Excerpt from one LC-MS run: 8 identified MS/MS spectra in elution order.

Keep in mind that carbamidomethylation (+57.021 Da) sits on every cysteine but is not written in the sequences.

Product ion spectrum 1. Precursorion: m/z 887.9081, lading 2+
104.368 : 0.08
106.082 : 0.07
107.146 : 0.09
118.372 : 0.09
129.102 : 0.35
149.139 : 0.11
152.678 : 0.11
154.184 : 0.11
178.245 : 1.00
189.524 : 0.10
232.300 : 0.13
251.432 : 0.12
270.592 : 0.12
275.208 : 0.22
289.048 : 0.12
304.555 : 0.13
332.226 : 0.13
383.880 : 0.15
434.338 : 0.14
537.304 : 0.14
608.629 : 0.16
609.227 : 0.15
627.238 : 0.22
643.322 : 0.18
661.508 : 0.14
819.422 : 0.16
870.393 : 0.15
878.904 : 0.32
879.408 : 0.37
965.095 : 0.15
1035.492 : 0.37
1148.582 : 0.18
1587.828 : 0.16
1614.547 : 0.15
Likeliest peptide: EGSTDHLSETQEADKK (confidence 0.90)
Elemental formula: C71H115N21O32
Mass error: -0.0 ppm
Explained intensity: 40%
Backbone bonds with an ion: 5 of 15
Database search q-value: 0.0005
Protein match: Membrane protein insertase YidC (yidC, A0A2D3L8E2)
Ions assigned:
y1-H2O: 129.10
y2: 275.21
b6-H2O: 609.23
b6: 627.24
y11++: 643.32
y7: 819.42
p-H2O++: 878.90
p-H2O++ isotope: 879.41
y9: 1035.49
y10: 1148.58

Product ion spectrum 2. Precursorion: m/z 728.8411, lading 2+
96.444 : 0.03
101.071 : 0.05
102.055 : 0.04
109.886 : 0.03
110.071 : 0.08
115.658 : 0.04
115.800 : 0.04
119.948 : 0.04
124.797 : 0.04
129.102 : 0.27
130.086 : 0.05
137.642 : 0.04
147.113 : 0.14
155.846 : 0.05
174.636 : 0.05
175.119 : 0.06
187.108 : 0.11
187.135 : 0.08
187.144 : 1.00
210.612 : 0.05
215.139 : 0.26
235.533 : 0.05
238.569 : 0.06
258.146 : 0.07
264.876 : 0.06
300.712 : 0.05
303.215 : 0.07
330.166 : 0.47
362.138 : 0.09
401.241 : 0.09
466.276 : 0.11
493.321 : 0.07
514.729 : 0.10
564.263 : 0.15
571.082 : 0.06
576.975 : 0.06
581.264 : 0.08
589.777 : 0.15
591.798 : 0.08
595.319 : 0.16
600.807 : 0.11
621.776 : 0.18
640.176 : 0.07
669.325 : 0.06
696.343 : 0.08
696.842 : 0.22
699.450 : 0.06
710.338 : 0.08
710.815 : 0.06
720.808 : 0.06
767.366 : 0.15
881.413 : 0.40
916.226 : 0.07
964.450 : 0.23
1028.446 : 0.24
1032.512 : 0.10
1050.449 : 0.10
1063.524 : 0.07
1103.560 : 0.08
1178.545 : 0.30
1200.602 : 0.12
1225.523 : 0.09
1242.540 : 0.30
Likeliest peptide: TIDVM[+15.9949]NGDEYRK (confidence 0.99)
Elemental formula: C60H97N17O23S
Mass error: +0.9 ppm
Explained intensity: 68%
Backbone bonds with an ion: 10 of 11
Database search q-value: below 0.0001
Ions assigned:
Imm-E: 102.06
y1-H2O: 129.10
y1-NH3: 130.09
y1: 147.11
a2: 187.14
b2: 215.14
y2: 303.22
b3: 330.17
DVM[+15.9949] internal: 362.14
y3: 466.28
y8++: 514.73
y9++: 564.26
y10-CH4SO++: 589.78
y4: 595.32
y10++: 621.78
p-CH4SO++: 696.84
y5: 710.34
y6: 767.37
y7: 881.41
y8-CH4SO: 964.45
y8: 1028.45
y9-CH4SO: 1063.52
y10-CH4SO: 1178.55
y10-NH3: 1225.52
y10: 1242.54

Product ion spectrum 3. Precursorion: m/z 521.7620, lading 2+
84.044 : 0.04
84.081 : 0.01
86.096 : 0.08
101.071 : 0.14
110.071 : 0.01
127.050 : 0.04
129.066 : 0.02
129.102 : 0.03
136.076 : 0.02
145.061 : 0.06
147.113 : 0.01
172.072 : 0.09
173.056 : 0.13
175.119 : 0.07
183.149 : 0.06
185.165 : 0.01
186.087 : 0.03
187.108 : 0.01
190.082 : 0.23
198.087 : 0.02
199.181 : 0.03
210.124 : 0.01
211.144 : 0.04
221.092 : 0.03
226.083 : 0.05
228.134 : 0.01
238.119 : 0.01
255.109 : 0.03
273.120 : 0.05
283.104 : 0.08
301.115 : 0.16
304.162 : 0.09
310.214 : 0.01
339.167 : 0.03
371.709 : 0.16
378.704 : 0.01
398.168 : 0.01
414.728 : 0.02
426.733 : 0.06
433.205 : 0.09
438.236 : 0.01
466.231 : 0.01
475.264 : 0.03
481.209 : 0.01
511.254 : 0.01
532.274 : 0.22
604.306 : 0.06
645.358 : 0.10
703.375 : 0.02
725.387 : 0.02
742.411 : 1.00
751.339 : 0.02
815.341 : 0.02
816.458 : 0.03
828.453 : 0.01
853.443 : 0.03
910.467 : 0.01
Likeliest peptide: [-17.0265]-QDLVESVNR (confidence 0.90)
Elemental formula: C43H71N13O17
Mass error: +0.3 ppm
Explained intensity: 13%
Backbone bonds with an ion: 5 of 8
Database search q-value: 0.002
Ions assigned:
a1: 84.04
Imm-L/I: 86.10
Imm-Q: 101.07
y1: 175.12
y4: 475.26
y5: 604.31
y6: 703.38
y7: 816.46

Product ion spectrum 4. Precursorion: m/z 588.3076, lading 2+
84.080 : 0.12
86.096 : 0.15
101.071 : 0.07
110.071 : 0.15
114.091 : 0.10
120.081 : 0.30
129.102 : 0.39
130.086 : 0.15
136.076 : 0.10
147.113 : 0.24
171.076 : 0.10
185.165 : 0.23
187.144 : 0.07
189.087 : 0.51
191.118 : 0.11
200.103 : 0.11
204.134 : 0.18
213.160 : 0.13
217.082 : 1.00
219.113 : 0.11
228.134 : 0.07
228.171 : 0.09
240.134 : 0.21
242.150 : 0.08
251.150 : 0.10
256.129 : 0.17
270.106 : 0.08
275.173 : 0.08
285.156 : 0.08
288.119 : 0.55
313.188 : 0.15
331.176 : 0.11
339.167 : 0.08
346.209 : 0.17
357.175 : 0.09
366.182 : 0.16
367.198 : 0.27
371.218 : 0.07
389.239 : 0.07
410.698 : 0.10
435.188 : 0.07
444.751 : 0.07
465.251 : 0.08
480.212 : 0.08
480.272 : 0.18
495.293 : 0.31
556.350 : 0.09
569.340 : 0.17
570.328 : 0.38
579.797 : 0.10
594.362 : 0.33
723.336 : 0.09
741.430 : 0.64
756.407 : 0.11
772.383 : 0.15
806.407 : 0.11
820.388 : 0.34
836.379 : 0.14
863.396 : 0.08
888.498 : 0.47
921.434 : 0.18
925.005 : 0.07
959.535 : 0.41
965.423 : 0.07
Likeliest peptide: SEAFFVKYGK (confidence 0.99)
Elemental formula: C57H82N12O15
Mass error: -1.4 ppm
Explained intensity: 60%
Backbone bonds with an ion: 8 of 9
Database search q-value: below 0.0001
Ions assigned:
Imm-K-NH3: 84.08
Imm-F: 120.08
y1-H2O: 129.10
y1-NH3: 130.09
Imm-Y: 136.08
y1: 147.11
a2: 189.09
AF-CO internal: 191.12
y2: 204.13
b2: 217.08
AF internal: 219.11
VK internal: 228.17
b3-H2O: 270.11
b3: 288.12
AFF internal: 366.18
y3: 367.20
y6++: 371.22
b4: 435.19
y7++: 444.75
AFFV internal: 465.25
y8++: 480.27
y4: 495.29
p-NH3++: 579.80
y5: 594.36
y6: 741.43
y7: 888.50
y8: 959.54

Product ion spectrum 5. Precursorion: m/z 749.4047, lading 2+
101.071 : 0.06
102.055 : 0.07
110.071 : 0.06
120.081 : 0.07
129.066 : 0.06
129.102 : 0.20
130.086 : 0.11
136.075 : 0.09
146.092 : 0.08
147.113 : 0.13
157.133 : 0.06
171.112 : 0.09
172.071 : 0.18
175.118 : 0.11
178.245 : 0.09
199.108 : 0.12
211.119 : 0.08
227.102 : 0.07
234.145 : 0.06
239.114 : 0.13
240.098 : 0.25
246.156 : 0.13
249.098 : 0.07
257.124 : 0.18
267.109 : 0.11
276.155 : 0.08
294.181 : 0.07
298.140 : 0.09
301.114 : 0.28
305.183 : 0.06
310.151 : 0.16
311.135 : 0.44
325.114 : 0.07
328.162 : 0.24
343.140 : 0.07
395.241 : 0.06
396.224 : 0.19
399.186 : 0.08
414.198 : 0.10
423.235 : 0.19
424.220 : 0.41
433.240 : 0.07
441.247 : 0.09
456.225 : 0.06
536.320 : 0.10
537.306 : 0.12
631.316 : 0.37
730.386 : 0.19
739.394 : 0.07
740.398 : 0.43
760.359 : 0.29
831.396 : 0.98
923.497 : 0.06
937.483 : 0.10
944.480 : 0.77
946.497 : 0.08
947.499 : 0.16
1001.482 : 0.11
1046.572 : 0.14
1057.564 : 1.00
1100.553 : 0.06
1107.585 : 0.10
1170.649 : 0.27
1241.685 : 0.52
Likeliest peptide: QQAILIAEGQAEAR (confidence 0.99)
Elemental formula: C63H108N20O22
Mass error: +0.1 ppm
Explained intensity: 64%
Backbone bonds with an ion: 9 of 13
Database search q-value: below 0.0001
Ions assigned:
a1: 101.07
Imm-E: 102.06
y1: 175.12
b2-H2O: 239.11
b2-NH3: 240.10
y2: 246.16
b2: 257.12
b3-H2O: 310.15
b3-NH3: 311.14
b3: 328.16
b4-H2O: 423.24
b4-NH3: 424.22
b4: 441.25
b5-H2O: 536.32
b5-NH3: 537.31
y6: 631.32
p-H2O++: 740.40
y7: 760.36
y8: 831.40
y9: 944.48
y10: 1057.56
y11: 1170.65
y12: 1241.69

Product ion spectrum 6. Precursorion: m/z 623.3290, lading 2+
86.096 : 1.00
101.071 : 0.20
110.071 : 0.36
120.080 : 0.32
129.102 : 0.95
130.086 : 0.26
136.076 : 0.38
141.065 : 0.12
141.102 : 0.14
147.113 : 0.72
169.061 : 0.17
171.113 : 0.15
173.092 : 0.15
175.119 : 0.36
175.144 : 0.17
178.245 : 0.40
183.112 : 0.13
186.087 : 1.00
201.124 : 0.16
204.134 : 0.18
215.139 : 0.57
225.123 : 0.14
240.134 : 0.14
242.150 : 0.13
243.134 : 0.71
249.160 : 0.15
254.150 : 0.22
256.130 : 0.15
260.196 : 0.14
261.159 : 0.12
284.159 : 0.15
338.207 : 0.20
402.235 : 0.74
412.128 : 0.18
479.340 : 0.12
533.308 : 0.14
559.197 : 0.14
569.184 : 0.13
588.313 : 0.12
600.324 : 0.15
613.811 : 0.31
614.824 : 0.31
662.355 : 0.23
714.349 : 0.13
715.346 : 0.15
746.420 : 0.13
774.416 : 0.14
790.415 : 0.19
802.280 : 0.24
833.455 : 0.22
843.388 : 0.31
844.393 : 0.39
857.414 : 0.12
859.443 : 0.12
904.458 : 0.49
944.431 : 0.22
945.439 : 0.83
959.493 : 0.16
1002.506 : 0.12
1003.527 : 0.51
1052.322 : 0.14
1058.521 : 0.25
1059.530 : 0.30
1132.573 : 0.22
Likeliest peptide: IEVNQEMAALK (confidence 0.99)
Elemental formula: C53H92N14O18S
Mass error: -0.0 ppm
Explained intensity: 40%
Backbone bonds with an ion: 9 of 10
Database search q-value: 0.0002
Protein match: Ribosomal RNA small subunit methyltransferase H (rsmH, A0A2G9IGQ6)
Ions assigned:
Imm-L/I: 86.10
Imm-Q: 101.07
y1-H2O: 129.10
y1-NH3: 130.09
y1: 147.11
a2: 215.14
b2-H2O: 225.12
b2: 243.13
y2: 260.20
y5: 533.31
p-NH3++: 614.82
y6: 662.36
y7: 790.42
b7: 844.39
y8: 904.46
y9: 1003.53
y10: 1132.57

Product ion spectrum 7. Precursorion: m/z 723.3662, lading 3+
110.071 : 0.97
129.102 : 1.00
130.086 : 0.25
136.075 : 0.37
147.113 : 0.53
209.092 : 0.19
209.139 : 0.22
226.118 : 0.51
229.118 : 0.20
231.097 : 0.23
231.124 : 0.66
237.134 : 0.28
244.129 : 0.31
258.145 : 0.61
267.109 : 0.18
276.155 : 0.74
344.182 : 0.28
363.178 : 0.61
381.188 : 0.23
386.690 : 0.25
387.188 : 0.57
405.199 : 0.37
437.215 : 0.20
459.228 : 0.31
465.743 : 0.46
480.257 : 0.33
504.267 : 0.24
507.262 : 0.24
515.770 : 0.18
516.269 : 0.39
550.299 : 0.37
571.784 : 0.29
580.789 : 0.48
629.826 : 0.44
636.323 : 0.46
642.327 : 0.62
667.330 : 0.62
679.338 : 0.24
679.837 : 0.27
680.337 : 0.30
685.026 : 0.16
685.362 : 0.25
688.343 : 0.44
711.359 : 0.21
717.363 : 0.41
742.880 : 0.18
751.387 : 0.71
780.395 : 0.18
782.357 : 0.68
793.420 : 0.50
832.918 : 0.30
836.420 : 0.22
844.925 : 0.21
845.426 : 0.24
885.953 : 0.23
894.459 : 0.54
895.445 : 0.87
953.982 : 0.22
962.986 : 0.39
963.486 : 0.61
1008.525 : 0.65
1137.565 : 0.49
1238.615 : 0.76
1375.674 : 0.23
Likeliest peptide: DKHVEAIHTELIDYVEEK (confidence 0.99)
Elemental formula: C96H150N24O33
Mass error: -1.4 ppm
Explained intensity: 85%
Backbone bonds with an ion: 17 of 17
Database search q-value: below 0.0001
Ions assigned:
Imm-H: 110.07
y1-H2O: 129.10
y1-NH3: 130.09
Imm-Y: 136.08
y1: 147.11
HV-CO internal: 209.14
b2-H2O: 226.12
VE internal: 229.12
TE internal: 231.10
HV internal: 237.13
b2: 244.13
y2-H2O: 258.15
y2: 276.16
TEL internal: 344.18
b3-H2O: 363.18
b3: 381.19
y3-H2O: 387.19
y3: 405.20
HVEA internal: 437.22
b8++: 465.74
b4: 480.26
y4: 504.27
b9-H2O++: 507.26
b9++: 516.27
b10-H2O++: 571.78
b10++: 580.79
y16+++: 642.33
y5: 667.33
y11-H2O++: 679.34
y11-H2O++ isotope: 679.84
b6: 680.34
y17+++: 685.03
b12-NH3++: 685.36
y11++: 688.34
p-H2O+++: 717.36
b13++: 751.39
y13++: 780.40
y6: 782.36
b7: 793.42
b14++: 832.92
y14++: 844.93
y14++ isotope: 845.43
y15++: 894.46
y7: 895.45
y16-H2O++: 953.98
y16++: 962.99
y16++ isotope: 963.49
y8: 1008.53
y9: 1137.57
y10: 1238.62
y11: 1375.67

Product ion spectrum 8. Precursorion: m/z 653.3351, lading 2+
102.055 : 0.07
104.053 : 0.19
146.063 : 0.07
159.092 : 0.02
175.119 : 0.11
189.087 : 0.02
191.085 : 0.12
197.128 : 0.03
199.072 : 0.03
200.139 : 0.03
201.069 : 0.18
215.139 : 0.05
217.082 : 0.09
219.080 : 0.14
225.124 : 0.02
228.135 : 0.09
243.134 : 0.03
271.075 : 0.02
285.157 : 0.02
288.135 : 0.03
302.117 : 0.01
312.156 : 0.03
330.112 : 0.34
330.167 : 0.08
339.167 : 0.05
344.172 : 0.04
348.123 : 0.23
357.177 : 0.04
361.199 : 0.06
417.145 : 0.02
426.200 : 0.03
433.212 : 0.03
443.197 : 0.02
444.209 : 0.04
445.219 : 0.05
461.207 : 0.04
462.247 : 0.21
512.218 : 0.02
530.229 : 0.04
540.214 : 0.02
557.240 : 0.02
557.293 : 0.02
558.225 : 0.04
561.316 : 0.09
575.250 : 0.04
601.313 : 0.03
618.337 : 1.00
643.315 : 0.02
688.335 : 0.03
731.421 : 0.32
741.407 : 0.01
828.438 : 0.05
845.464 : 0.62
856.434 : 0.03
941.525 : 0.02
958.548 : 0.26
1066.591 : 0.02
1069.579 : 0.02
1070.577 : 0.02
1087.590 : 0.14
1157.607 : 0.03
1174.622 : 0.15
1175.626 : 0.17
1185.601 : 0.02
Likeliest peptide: MSELNIGVTWR (confidence 0.99)
Elemental formula: C57H92N16O17S
Mass error: +0.7 ppm
Explained intensity: 94%
Backbone bonds with an ion: 10 of 10
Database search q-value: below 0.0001
Ions assigned:
Imm-E: 102.06
Imm-M: 104.05
Imm-W: 159.09
y1: 175.12
SE-CO internal: 189.09
a2: 191.09
SE-H2O internal: 199.07
LN-CO internal: 200.14
b2-H2O: 201.07
EL-CO internal: 215.14
SE internal: 217.08
b2: 219.08
EL-H2O internal: 225.12
LN internal: 228.14
EL internal: 243.13
NIG internal: 285.16
TW internal: 288.14
SEL-H2O internal: 312.16
b3-H2O: 330.11
SEL internal: 330.17
ELN-H2O internal: 339.17
y2-NH3: 344.17
b3: 348.12
ELN internal: 357.18
y2: 361.20
a4: 433.21
b4-H2O: 443.20
SELN internal: 444.21
y3-NH3: 445.22
b4: 461.21
y3: 462.25
b5-H2O: 557.24
b5-NH3: 558.23
y4: 561.32
b5: 575.25
y5-NH3: 601.31
y5: 618.34
b6: 688.34
y6: 731.42
y7-NH3: 828.44
y7: 845.46
y8-NH3: 941.53
y8: 958.55
y9-H2O: 1069.58
y9-H2O isotope: 1070.58
y9: 1087.59
y10-NH3: 1157.61
y10: 1174.62
y10 isotope: 1175.63

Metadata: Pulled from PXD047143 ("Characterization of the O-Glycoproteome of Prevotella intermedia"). This one is from Prevotella intermedia ATCC 25611 = DSM 20706. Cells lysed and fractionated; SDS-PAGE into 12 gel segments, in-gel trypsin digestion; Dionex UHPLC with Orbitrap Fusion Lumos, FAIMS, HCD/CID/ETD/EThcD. Recorded for this sample: strain: ATCC 25611. The protein sample was treated with trypsin for digestion. Analysis was carried out on Orbitrap Fusion Lumos.